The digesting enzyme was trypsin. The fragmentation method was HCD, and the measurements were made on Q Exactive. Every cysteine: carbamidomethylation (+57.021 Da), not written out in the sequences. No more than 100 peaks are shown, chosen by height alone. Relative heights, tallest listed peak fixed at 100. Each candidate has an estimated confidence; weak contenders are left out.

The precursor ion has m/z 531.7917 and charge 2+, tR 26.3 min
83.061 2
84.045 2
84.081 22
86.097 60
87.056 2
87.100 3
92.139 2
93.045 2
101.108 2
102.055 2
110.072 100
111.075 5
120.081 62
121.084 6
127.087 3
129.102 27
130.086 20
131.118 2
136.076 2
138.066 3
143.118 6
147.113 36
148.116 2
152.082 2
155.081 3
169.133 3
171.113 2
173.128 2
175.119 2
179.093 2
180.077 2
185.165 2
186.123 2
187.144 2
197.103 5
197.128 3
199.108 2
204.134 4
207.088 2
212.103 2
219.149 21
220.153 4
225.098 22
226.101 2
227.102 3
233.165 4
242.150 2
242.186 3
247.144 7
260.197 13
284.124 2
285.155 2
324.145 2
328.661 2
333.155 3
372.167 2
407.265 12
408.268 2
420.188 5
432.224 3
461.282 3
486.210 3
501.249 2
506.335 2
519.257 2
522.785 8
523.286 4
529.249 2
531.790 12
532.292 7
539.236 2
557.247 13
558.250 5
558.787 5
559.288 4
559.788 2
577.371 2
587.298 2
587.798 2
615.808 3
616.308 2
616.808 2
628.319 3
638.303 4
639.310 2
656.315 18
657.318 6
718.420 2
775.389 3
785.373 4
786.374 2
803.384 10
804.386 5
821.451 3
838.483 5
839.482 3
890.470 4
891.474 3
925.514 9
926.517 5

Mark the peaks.
147.113 = y_1 | 260.197 = y_2 | 407.265 = y_3 | 506.335 = y_4 | 577.371 = y_5 | 838.483 = y_7 | 925.514 = y_8 | 225.098 = b_2 | 372.167 = b_3 | 486.210 = b_4 | 557.247 = b_5 | 656.315 = b_6 | 328.661 = b_6^2 | 803.384 = b_7 | 129.102 = y_1-H2O | 130.086 = y_1-NH3 | 242.186 = y_2-H2O | 821.451 = y_7-NH3 | 207.088 = b_2-H2O | 539.236 = b_5-H2O | 638.303 = b_6-H2O | 785.373 = b_7-H2O | 197.103 = a_2 | 529.249 = a_5 | 628.319 = a_6 | 775.389 = a_7 | 522.785 = precursor-H2O^2 | 531.790 = precursor^2 | 143.118 = int. AV-CO | 171.113 = int. AV | 219.149 = int. VF-CO | 247.144 = int. VF | 285.155 = int. NAV | 333.155 = int. FNA | 420.188 = int. SFNA | 432.224 = int. FNAV | 84.081 = immonium K-NH3 | 86.097 = immonium L/I | 87.056 = immonium N | 101.108 = immonium K | 110.072 = immonium H | 120.081 = immonium F | 87.100 = immonium L/I iso1 | 111.075 = immonium H iso1 | 121.084 = immonium F iso1 | 148.116 = y_1 iso1 | 220.153 = int. VF-CO iso1 | 226.101 = b_2 iso1 | 408.268 = y_3 iso1 | 523.286 = precursor-H2O^2 iso1 | 532.292 = precursor^2 iso1 | 558.250 = b_5 iso1 | 639.310 = b_6-H2O iso1 | 657.318 = b_6 iso1 | 786.374 = b_7-H2O iso1 | 804.386 = b_7 iso1 | 839.482 = y_7 iso1 | 926.517 = y_8 iso1

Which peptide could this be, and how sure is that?
HSFNAVFLK
Chance of being right: 99%
Runners-up: none found

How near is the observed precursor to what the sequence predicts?
That is an error of +2.9 ppm, since the calculated m/z is 531.7902.